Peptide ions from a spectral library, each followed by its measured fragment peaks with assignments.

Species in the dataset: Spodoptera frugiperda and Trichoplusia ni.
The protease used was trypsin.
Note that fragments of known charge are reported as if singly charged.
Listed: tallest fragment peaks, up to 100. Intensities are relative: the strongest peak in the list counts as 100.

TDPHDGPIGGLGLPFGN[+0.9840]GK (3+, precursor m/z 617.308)
	110.072 9 (imm H)
	115.087 3
	120.081 17 (imm F)
	129.066 5
	129.102 17 (y(1)-H2O+)
	130.086 10 (y(1)-NH3+)
	136.076 10
	143.118 9
	147.113 18 (y(1)+)
	157.134 9
	171.077 6
	171.113 5
	171.149 3
	173.129 5
	175.119 5
	183.113 24
	183.149 4
	185.129 9
	186.124 3 (y(2)-H2O+)
	189.087 4 (a(2)+)
	197.129 3
	198.087 5
	199.072 3 (b(2)-H2O+)
	199.180 9
	200.139 3
	201.123 33
	204.134 22 (y(2)+)
	211.108 11
	215.139 8
	216.098 4
	217.082 5 (b(2)+)
	217.134 11
	227.176 7
	228.134 9 (internal IGG)
	229.118 6
	235.120 8
	243.133 4
	245.129 8
	249.159 3
	260.197 8
	272.124 5
	272.158 4
	285.156 3 (internal GGLG)
	302.151 5 (internal PFG)
	312.154 5
	319.160 17 (y(3)+)
	338.108 3
	339.166 10
	348.156 4
	350.145 8 (internal DPH)
	358.171 7 (y(4)-H2O+)
	376.183 26 (y(4)+)
	383.191 3 (internal DGPI)
	407.169 6 (internal PHDG)
	407.266 11
	408.188 12 (b(8)-H2O++)
	417.178 32 (internal PFGN[+0.9840])
	423.189 3
	426.198 4
	454.229 4
	474.202 5 (internal PFGN[+0.9840]G)
	492.202 3
	505.238 5
	521.252 3
	523.251 18 (y(5)+)
	533.231 3
	536.311 6
	583.275 5
	589.310 9
	602.293 15
	607.345 12
	620.303 100 (y(6)+)
	623.239 6 (b(6)+)
	658.415 3
	660.391 3
	664.451 3
	674.324 4
	678.382 24
	720.294 4 (b(7)+)
	729.349 3
	731.346 18
	733.383 5 (y(7)+)
	775.421 3
	790.408 11 (y(8)+)
	791.462 9
	805.383 7 (a(8)+)
	833.380 3 (b(8)+)
	844.448 4
	873.451 4
	878.500 18
	901.450 17
	929.415 5 (b(10)-H2O+)
	938.484 6
	947.421 18 (b(10)+)
	988.548 14
	989.532 7
	1006.564 4
	1014.529 3
	1032.511 4
	1117.528 12 (b(12)+)
Certainty: confident, 99%